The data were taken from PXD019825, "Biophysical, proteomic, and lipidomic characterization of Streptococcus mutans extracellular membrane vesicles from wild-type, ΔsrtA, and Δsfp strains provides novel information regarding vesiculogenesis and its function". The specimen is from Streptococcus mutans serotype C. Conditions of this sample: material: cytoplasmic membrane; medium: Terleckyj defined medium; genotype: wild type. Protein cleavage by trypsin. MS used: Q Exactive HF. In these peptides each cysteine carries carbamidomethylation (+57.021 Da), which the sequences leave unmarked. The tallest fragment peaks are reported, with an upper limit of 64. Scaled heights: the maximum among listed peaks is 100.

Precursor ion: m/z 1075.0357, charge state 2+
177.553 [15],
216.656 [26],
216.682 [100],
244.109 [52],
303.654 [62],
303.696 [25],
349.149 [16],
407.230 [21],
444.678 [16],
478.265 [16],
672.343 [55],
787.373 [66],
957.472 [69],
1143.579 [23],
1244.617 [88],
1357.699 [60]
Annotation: 407.230 is y3 +PYK | 478.265 is y4 +A | 672.343 is y6 +GH | 787.373 is y7 +N(+0.98) | 957.472 is y9 +AV | 1143.579 is y11 +SV | 1244.617 is y12 +T | 1357.699 is y13 +I | 244.109 is b2 +GW | 349.149 is int FNS
Rank 1: GWFNSSLITSVAVN(+0.98)GHAPYK, strong
Modifications: deamidation on N14 | Chemical formula: C99H145N25O29 | Monoisotopic mass: 2148.0640 Da | Share of listed intensity explained: 66% | Bonds covered: 9 of 19 | Source protein: Isoleucine--tRNA ligase (ileS, Q8DVD3) | Residues the ladder does not order: G1-W2, F3-L7, S10-V11, A12-V13, G15-H16, P18-K20